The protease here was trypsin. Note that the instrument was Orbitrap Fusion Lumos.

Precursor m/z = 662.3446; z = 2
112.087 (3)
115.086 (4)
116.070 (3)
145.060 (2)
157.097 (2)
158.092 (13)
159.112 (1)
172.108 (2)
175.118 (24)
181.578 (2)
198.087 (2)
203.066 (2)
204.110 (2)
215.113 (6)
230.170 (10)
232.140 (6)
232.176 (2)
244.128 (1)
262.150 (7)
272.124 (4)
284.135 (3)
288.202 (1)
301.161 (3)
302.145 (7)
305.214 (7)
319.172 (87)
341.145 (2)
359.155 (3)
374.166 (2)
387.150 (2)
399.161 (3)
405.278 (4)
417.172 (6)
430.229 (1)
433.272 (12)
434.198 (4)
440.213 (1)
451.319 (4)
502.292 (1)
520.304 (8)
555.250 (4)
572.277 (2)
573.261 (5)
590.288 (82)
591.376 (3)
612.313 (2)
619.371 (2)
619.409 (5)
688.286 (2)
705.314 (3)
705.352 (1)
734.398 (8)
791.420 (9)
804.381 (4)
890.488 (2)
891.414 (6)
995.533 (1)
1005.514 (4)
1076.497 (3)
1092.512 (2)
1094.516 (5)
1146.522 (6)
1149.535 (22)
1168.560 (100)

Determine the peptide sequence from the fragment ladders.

The precursor, m/z 662.3446 with charge state 2+, has neutral mass 1322.675 Da.

Start at 19.018 (water plus a proton) and follow the y series from the C-terminus:
y1 175.118: +156.100 = R
y2 232.140: +57.022 = G
y3 319.172: +87.032 = S
y4 434.198: +115.026 = D
y ion 590.288: +156.090 = tentatively R, or G + V, order unknown
y ion 705.314: +115.026 = D
y ion 804.381: +99.067 = V
y ion 891.414: +87.033 = S
From the last y ion to the intact peptide (MH+): 432.27 = Q with the terminal +304.21

Here is the b series, read from the N-terminus and starting from a proton (1.007):
b1 433.272: +432.265 = Q with the terminal +304.21
b2 520.304: +87.032 = S
b3 619.371: +99.067 = V
b4 734.398: +115.027 = D
b5 791.420: +57.022 = G
b6 890.488: +99.068 = V
b7 1005.514: +115.026 = D
Beyond the last b ion, up to the whole peptide (MH+, less water): 300.16 = residues left unassigned

Peptide: (tmtpro)-QSVDGVDSGR | calculated mass: 1322.675 Da.

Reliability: secure
What each peak is: {"112.09": "imm. R-NH3", "145.06": "int(SG)", "157.10": "int(GV)", "158.09": "y1-NH3", "175.12": "y1", "203.07": "int(DS)", "215.11": "y2-NH3", "232.14": "y2", "272.12": "int(VDG)", "301.16": "y3-H2O", "302.15": "y3-NH3", "305.21": "tag ion", "319.17": "y3", "359.16": "int(SVDG)", "387.15": "int(DGVD)", "405.28": "a1", "417.17": "y4-NH3", "433.27": "b1", "434.20": "y4", "502.29": "b2-H2O", "520.30": "b2", "572.28": "y6-H2O", "573.26": "y6-NH3", "590.29": "y6", "591.38": "a3", "619.37": "b3", "688.29": "y7-NH3", "705.31": "y7", "734.40": "b4", "791.42": "b5", "804.38": "y8", "890.49": "b6", "891.41": "y9", "1005.51": "b7"}